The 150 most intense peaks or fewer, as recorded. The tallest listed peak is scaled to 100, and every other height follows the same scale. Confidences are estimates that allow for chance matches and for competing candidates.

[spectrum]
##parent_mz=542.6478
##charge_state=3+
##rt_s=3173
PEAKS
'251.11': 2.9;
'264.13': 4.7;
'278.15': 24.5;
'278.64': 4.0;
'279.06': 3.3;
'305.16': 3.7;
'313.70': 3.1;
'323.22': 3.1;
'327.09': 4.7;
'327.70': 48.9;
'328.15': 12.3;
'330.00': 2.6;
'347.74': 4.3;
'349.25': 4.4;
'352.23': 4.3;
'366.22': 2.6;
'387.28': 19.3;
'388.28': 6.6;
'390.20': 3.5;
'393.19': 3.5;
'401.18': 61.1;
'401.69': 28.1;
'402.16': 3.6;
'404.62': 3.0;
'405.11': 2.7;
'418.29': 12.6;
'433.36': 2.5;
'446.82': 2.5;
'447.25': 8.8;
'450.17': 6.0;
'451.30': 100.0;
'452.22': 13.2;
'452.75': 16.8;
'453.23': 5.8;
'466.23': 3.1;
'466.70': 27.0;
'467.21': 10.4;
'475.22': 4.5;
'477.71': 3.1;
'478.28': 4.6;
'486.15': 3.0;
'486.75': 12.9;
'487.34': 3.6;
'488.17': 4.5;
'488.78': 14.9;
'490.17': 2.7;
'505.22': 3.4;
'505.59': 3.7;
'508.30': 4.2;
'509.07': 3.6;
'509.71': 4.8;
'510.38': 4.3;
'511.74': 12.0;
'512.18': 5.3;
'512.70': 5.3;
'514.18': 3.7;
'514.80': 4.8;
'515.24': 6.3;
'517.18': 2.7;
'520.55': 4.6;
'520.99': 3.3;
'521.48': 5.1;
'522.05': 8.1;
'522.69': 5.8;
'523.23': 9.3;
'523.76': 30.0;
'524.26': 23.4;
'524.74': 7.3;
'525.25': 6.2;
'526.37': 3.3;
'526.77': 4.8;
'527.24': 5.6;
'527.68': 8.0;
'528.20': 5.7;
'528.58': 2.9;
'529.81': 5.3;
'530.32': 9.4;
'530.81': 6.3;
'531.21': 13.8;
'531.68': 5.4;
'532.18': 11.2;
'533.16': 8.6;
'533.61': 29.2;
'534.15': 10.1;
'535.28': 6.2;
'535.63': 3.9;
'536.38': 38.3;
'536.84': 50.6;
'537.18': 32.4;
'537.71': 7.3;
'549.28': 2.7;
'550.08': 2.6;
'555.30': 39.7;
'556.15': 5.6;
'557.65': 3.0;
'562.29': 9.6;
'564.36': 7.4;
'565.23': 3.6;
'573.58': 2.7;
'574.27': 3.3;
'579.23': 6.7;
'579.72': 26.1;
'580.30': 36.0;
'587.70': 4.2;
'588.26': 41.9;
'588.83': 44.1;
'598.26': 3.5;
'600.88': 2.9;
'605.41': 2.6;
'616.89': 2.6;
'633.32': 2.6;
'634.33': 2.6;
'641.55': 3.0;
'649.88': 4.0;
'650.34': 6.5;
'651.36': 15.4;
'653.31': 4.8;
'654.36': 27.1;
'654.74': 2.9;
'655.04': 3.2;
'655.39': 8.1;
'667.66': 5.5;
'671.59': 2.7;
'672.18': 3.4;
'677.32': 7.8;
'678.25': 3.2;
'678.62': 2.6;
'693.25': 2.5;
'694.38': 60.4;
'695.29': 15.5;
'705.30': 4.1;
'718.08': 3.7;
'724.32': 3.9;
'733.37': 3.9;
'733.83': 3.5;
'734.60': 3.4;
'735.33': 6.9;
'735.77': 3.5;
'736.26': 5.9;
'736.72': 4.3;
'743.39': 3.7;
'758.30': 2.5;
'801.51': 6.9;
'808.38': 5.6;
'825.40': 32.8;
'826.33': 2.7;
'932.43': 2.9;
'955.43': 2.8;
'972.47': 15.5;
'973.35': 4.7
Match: [TMTpro]-IHVFMNEK[TMTpro] [confident, 99%]
Modifications: a TMTpro tag on the N-terminus and a TMTpro tag on K8 | Chemical formula: C62[13C]14H122N14[15N]4O18S | Precursor error: -2.5 ppm | Backbone bonds with an ion: 7 of 7 | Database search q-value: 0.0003 | From protein: WD repeat-containing protein 76 (WDR76, Q9H967) | Location: 617-624 | Taxon: Homo sapiens | Measured neutral mass: 1624.922 Da | Order not fixed by the main ion series: none
Peaks accounted for: 451.30 y1, 580.30 y2, 694.38 y3, 825.40 y4, 972.47 y5, 486.75 y5++, 536.38 y6++, 418.29 b1, 555.30 b2, 278.15 b2++, 654.36 b3, 327.70 b3++, 801.51 b4, 401.18 b4++, 466.70 b5++, 523.76 b6++, 588.26 b7++, 562.29 y2-H2O, 452.22 y1 iso1, 556.15 b2 iso1, 695.29 y3 iso1, 826.33 y4 iso1, 973.35 y5 iso1

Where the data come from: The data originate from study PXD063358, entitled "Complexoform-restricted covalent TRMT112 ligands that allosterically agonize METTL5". Origin (species): Homo sapiens. Chemical proteomic (activity-based protein profiling) study of bicyclopyrrolidine acrylamide stereoprobes to find proteins they engage stereoselectively in human cancer cells, leading to a TRMT112 ligand that acts only in the METTL5 complex. These runs are fractions of one TMT multiplex from protein-directed ABPP in Ramos cells pretreated with non-alkyne competitors or DMSO and then with stereomatched alkyne probes. Recorded for this sample: strain: Ramos; material: cells; extract: streptavidin enrichment of probe-labelled proteins (protein-directed ABPP); method: TMT multiplex, MS3, Orbitrap; multiplexed conditions: DMSO or competitors FWG-1A, FWG-1B, FWG-2A, FWG-2B (50 µM, 3 h) followed by alkyne probes FWG-3A, FWG-3B, FWG-4A, FWG-4B (10 µM, 1 h); fraction: 09. Proteins were subjected to digestion with trypsin. Frag. method: CID. Low-resolution MS/MS; allow 0.5 m/z on fragment masses.